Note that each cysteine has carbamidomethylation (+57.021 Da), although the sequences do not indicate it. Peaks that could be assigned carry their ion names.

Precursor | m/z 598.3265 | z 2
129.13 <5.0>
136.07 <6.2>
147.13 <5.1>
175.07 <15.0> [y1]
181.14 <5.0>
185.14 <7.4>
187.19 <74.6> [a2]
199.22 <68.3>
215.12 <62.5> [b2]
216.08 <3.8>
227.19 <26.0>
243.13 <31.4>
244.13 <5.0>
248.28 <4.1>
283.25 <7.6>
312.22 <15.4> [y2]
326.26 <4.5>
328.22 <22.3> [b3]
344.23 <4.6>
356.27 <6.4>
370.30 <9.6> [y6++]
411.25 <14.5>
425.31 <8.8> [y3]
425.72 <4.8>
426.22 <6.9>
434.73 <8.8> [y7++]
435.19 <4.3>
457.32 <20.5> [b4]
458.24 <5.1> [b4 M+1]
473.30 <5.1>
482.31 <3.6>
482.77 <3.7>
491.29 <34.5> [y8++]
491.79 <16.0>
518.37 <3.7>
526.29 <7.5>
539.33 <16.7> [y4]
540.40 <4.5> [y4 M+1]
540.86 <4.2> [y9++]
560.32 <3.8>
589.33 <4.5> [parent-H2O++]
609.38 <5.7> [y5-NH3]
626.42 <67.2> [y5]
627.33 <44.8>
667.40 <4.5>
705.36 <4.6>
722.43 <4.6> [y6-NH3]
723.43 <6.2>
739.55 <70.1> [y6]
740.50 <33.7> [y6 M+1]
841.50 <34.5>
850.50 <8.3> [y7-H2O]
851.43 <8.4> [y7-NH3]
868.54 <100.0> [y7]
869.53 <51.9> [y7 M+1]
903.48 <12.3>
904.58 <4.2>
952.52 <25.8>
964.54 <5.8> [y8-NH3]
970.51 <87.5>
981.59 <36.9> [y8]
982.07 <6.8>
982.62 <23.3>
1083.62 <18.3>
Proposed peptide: DVIELSNLHR, 0.99
Modifications: none; Molecular formula: C51H86N16O17; Matched intensity: 57%; Bonds covered: 9 of 9; Observed mass: 1194.638 Da; Residues the ladder does not order: none

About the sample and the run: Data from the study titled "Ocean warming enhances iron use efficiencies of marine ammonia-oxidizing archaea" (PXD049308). Biological source: Nitrosopumilus maritimus SCM1. Experimental condition: strain: SCM1; material: whole cells; medium: trace metal clean medium with 1 mM ammonia. Proteolytic enzyme: trypsin. For these measurements the instrument was Orbitrap Fusion. Low-resolution MS/MS; allow 0.5 m/z on fragment masses.